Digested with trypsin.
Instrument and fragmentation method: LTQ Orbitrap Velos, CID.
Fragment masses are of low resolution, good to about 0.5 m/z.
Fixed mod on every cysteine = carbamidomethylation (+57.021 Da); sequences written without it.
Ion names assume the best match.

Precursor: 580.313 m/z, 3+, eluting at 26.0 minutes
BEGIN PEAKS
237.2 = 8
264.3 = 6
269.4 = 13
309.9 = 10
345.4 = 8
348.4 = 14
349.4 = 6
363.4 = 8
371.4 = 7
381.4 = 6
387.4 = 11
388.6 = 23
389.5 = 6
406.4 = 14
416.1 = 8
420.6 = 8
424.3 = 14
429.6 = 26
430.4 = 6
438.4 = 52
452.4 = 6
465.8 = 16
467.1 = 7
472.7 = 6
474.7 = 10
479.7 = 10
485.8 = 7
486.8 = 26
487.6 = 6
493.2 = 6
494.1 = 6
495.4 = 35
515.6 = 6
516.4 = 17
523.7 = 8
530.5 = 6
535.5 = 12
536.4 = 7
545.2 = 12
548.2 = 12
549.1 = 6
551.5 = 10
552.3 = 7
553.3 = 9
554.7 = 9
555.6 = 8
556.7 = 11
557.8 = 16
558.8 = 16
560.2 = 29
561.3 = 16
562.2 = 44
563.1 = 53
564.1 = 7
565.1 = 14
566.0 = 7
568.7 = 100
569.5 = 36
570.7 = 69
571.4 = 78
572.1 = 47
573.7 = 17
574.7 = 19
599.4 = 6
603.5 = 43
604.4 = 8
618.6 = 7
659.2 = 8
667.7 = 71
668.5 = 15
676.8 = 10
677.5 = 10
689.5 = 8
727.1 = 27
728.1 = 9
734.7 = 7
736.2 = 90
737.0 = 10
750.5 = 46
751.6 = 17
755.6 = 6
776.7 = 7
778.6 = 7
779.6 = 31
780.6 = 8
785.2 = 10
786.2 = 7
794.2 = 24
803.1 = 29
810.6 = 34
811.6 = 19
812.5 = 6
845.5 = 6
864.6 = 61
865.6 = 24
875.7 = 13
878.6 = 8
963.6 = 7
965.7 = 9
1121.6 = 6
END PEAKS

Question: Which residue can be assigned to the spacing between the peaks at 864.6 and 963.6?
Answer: The step is 99.0; valine (V) has residue mass 99.1 and matches it.

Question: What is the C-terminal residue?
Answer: Lysine [K].

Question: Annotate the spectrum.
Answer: 269.4 b(2); 309.9 b(5)²⁺; 345.4 b(6)²⁺; 387.4 y(3); 406.4 b(3); 429.6 b(8)-H2O²⁺; 438.4 b(8)²⁺; 495.4 b(9)²⁺; 516.4 y(4); 560.2 b(10)-H2O²⁺; 568.7 b(10)²⁺; 574.7 prec-H2O³⁺; 603.5 y(5); 604.4 y(5)+i; 618.6 b(5); 667.7 y(12)²⁺; 676.8 b(12)²⁺; 689.5 b(6); 736.2 y(13)²⁺; 750.5 y(6); 751.6 y(6)+i; 776.7 b(7); 785.2 b(14)-H2O²⁺; 794.2 b(14)²⁺ or y(14)-H2O²⁺; 803.1 y(14)²⁺; 864.6 y(7); 865.6 y(7)+i; 875.7 b(8); 963.6 y(8); 1121.6 y(10)

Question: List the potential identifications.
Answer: K(+6)K(+6)HPDASVNFSEFSK(+6)
Reliability: 99%

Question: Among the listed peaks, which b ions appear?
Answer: b2, b3, b5, b6, b7, b8, b9, b10 and b12.

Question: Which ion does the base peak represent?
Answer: m/z 568.7 corresponds to b(10)²⁺, i.e. the first 10 residues (KKHPDASVNF), charge 2+.

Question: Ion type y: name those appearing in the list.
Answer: y3, y4, y5, y6, y7, y8, y10, y12, y13 and y14.

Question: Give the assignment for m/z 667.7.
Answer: m/z 667.7 corresponds to y(12)²⁺, i.e. the last 12 residues (PDASVNFSEFSK), charge 2+.